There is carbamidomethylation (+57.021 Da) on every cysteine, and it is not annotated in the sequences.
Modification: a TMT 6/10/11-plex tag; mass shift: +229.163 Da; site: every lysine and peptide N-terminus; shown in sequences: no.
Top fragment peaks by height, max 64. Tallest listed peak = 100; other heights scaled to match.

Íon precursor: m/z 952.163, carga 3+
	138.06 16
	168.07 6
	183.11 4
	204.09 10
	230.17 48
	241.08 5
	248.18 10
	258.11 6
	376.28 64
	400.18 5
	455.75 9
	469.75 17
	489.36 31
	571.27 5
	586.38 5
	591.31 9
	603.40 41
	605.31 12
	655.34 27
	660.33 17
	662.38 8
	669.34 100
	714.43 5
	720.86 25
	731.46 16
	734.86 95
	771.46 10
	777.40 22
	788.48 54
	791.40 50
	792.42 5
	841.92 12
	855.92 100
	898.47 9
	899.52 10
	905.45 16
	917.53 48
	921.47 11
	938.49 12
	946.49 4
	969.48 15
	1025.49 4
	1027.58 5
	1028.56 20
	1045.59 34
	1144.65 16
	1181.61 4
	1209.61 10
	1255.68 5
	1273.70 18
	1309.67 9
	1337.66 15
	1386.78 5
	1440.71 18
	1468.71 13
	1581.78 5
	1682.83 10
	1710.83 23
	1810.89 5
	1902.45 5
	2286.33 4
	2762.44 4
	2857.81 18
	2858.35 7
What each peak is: y1 at 376.28 | y2 at 489.36 | y3 at 603.40 | y4 at 731.46 | y5 at 788.48 | y6 at 917.53 | y7 at 1045.59 | y8 at 1144.65 | y9 at 1273.70 | y10 at 1386.78 | b3 at 662.38 | b5 at 938.49 | b5^2+ at 469.75 | b8 at 1209.61 | b8^2+ at 605.31 | b9 at 1337.66 | b9^2+ at 669.34 | b10 at 1468.71 | b10^2+ at 734.86 | b11 at 1581.78 | b11^2+ at 791.40 | b12 at 1710.83 | b12^2+ at 855.92 | b13^2+ at 905.45 | b14^2+ at 969.48 | y3-17 at 586.38 | y4-17 at 714.43 | y5-17 at 771.46 | y6-18 at 899.52 | y7-18 at 1027.58 | y7-17 at 1028.56 | y9-18 at 1255.68 | b4-17 at 792.42 | b5-17 at 921.47 | b9-18^2+ at 660.33 | b15-17^2+ at 1025.49 | a8 at 1181.61 | a9 at 1309.67 | a10 at 1440.71 | a12 at 1682.83 | p-17^3+ at 946.49 | internal QE at 258.11 | internal PSSQ at 400.18 | intact tag at 230.17
Call: EFRFEPSSQMIEVQEGQNLK
Confidence in the match: 99%
Competing matches: -
Mods: only the fixed ones; Chemical formula: C120[13C]8H202N30[15N]2O39S; Calculated monoisotopic mass: 2853.4737 Da; Share of listed intensity explained: 83%; Bond coverage: 14 of 19

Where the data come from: Organism of origin: Homo sapiens. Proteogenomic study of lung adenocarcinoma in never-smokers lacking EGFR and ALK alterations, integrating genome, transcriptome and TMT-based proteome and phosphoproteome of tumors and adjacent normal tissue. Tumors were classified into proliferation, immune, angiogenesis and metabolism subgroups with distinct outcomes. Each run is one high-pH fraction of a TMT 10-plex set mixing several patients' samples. Sample conditions: material: lung tissue; clinical group: never-smoker lung adenocarcinoma without EGFR or ALK alteration; extract: tryptic peptides, high-pH reversed-phase fraction, global proteome; fraction: 10. The protein sample was treated with trypsin for digestion. These are HCD spectra acquired on Q Exactive.